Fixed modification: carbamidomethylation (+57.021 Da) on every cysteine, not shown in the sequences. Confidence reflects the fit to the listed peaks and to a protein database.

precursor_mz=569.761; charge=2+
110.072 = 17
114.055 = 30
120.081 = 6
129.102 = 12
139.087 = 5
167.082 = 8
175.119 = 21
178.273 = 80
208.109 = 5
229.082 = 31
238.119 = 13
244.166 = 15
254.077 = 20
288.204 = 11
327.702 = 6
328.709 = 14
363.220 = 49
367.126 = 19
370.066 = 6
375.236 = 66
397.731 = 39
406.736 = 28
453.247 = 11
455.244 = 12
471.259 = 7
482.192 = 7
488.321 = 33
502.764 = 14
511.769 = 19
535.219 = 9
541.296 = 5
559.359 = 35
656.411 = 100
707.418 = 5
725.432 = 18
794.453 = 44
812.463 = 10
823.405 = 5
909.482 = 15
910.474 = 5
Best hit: [+42.0106]-ADSS[+79.9663]PALSLR [0.99]
Modifications: acetylation on the N-terminus and phosphorylation on S4 | Chemical formula: C44H76N13O20P | Calculated mass: 1137.5067 Da | Bond coverage: 9 of 9
Matched peaks: 175.119 y1 | 288.204 y2 | 375.236 y3 | 488.321 y4 | 559.359 y5 | 656.411 y6 | 328.709 y6(2+) | 823.405 y7 | 114.055 b1 | 229.082 b2 | 725.432 y7-H3PO4 | 363.220 y7-H3PO4(2+) | 812.463 y8-H3PO4 | 406.736 y8-H3PO4(2+) | 482.192 b5-H3PO4 | 370.066 int(DSS[+79.9663])

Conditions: Species listed for the study: Saccharomyces cerevisiae and Homo sapiens. Experimental condition: extract: phosphopeptides (Fe(III)-IMAC enrichment). These spectra were measured on Orbitrap Fusion Lumos.